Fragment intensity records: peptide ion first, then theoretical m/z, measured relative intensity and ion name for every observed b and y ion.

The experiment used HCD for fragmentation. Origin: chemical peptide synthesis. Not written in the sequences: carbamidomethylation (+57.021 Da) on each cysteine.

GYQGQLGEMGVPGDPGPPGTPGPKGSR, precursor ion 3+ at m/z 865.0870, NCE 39
175.119 11 y1
221.092 22 b2
224.137 3 y4++
262.151 4 y2
272.664 2 y5++
319.172 15 y3
349.151 18 b3
349.701 15 y7++
400.225 3 y8++
406.172 16 b4
428.735 2 y9++
447.267 2 y4
477.262 28 y10++
525.788 90 y11++
534.231 2 b5
544.320 12 y5
554.299 14 y12++
601.342 11 y6
602.825 40 y13++
647.315 3 b6
660.339 2 y14++
698.394 86 y7
737.376 12 y16++
799.442 9 y8
833.379 1 b8
856.464 17 y9
953.516 62 y10
1030.515 2 y22++
1050.569 23 y11
1107.591 15 y12
1204.643 100 y13
1376.692 2 y15
1473.745 17 y16

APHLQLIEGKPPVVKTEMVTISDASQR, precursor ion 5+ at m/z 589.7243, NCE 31
169.097 5 b2
175.119 12 y1
195.608 1 y3++
288.640 1 y5++
303.178 5 y2
306.156 5 b3
330.695 2 b6++
332.156 8 y6++
387.237 1 b7++
388.698 1 y7++
390.210 32 y3
419.240 5 b4
461.247 60 y4
544.317 6 b10++
547.299 10 b5
576.274 51 y5
592.843 5 b11++
613.356 6 b17+++
641.369 7 b12++
657.036 6 b18+++
660.383 15 b6
663.306 100 y6
690.059 3 b19+++
690.904 6 b13++
723.742 3 b20+++
724.716 4 y20+++
740.438 14 b14++
773.467 9 b7
776.390 11 y7
855.009 2 b16++
877.437 4 y8
902.509 11 b8
919.530 8 b17++
959.531 6 b9
1087.626 9 b10

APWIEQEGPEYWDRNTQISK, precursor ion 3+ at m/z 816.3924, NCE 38
147.113 56 y1
169.097 69 b2
234.145 100 y2
347.229 30 y3
355.176 83 b3
468.261 6 b4
475.287 7 y4
655.828 9 y10++
797.386 22 y13++
846.479 29 y7
961.506 9 y8
1047.000 6 y17++
1147.585 30 y9
1310.649 20 y10
1536.744 9 y12
1593.766 8 y13

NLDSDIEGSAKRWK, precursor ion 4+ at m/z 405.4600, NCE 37
147.113 88 y1
228.134 90 b2
309.198 6 y4++
333.192 18 y2
343.161 25 b3
344.716 21 y5++
388.232 35 y6++
416.743 100 y7++
430.193 10 b4
481.264 52 y8++
489.293 67 y3
537.806 10 y9++
545.220 19 b5
595.320 7 y10++
617.388 60 y4
688.425 56 y5
696.349 20 y12++
775.457 21 y6
832.479 51 y7
961.521 22 y8

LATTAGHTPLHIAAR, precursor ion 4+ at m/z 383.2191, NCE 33
175.119 18 y1
185.128 18 b2
215.642 2 y4++
246.156 6 y2
284.172 36 y5++
317.193 48 y3
358.205 7 y10+++
381.884 8 y11+++
389.240 15 y7++
415.567 10 y12+++
428.907 5 b13+++
430.277 68 y4
439.764 17 y8++
449.249 8 y13+++
508.293 8 y9++
536.804 11 y10++
567.336 30 y5
572.323 17 y11++
622.847 9 y12++
680.420 8 y6
777.473 100 y7
850.442 3 b9
878.521 21 y8
1072.601 3 y10

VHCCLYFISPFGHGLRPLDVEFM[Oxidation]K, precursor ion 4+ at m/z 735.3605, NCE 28
147.113 9 y1
237.135 38 b2
294.148 5 y2
335.644 4 b5++
397.165 9 b3
417.175 13 b6++
441.217 6 y3
486.590 6 y12+++
490.710 26 b7++
547.252 7 b8++
554.620 2 y14+++
557.196 6 b4
586.971 68 y15+++
590.768 15 b9++
615.982 50 y16+++
653.677 6 y17+++
660.853 11 y11++
669.328 10 y5
670.280 23 b5
702.700 8 y18+++
729.382 16 y12++
757.371 9 b19+++
757.893 16 y13++
831.427 14 y14++
833.343 43 b6
879.953 100 y15++
901.436 14 y22+++
923.469 82 y16++
931.443 7 b23+++
980.011 18 y17++
980.412 46 b7
1053.546 14 y18++
1093.496 10 b8
1135.077 6 y19++
1180.528 6 b9

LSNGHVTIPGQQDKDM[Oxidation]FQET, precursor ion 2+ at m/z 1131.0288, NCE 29
509.247 44 b5
608.315 54 b6
709.363 44 b7
822.447 94 b8
1006.978 17 b18++
1071.500 21 b19++
1439.611 100 y12
1552.695 14 y13

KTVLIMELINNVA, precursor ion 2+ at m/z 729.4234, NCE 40
189.123 25 y2
230.150 16 b2
303.166 2 y3
329.218 16 b3
343.717 1 b6++
408.238 9 b7++
442.302 46 b4
464.780 3 b8++
555.386 74 b5
578.344 2 b10++
635.365 3 b11++
686.427 32 b6
815.470 100 b7
928.554 95 b8
1041.638 28 b9
1155.681 11 b10
1269.724 2 b11

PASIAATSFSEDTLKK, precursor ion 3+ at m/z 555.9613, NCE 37
147.113 28 y1
169.097 50 b2
245.173 2 y4++
256.129 50 b3
275.208 52 y2
369.213 31 b4
388.292 16 y3
410.724 14 y7++
440.250 56 b5
484.258 12 y8++
489.340 36 y4
511.287 26 b6
527.774 8 y9++
578.298 5 y10++
604.366 34 y5
612.335 5 b7
613.817 3 y11++
649.335 4 y12++
699.367 5 b8
733.409 29 y6
784.912 2 y15++
820.441 100 y7
967.509 38 y8
1054.542 31 y9
1155.589 16 y10
1226.626 9 y11
1297.663 11 y12

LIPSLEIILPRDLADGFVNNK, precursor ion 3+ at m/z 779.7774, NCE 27
147.113 3 y1
227.175 24 b2
261.156 5 y2
375.199 4 y3
524.344 2 b5
653.387 13 b6
673.347 22 y12++
678.357 16 y6
729.889 24 y13++
766.471 8 b7
786.431 41 y14++
793.384 4 y7
842.973 32 y15++
864.421 3 y8
879.555 2 b8
907.494 34 y16++
964.036 24 y17++
977.505 2 y9
1007.552 25 y18++
1056.078 100 y19++
1092.532 1 y10

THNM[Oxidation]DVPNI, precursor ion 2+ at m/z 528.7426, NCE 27
132.102 9 y1
239.114 3 b2
246.145 10 y2
308.113 3 b5++
343.198 73 y3
357.647 3 b6++
406.174 3 b7++
615.219 22 b5
714.288 100 b6
925.383 12 b8

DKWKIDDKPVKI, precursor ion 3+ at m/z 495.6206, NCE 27
132.102 35 y1
228.663 5 y4++
244.129 28 b2
260.197 22 y2
292.710 14 y5++
336.197 8 b5++
350.224 88 y6++
359.265 2 y3
393.711 12 b6++
407.737 5 y7++
430.208 13 b3
451.224 7 b7++
456.318 52 y4
464.279 8 y8++
515.272 37 b8++
528.327 24 y9++
558.303 9 b4
563.798 2 b9++
584.413 9 y5
613.332 32 b10++
621.366 100 y10++
671.388 7 b5
677.380 50 b11++
699.440 7 y6
786.414 48 b6
814.467 9 y7
901.441 10 b7
927.551 10 y8
1029.536 5 b8
1225.658 2 b10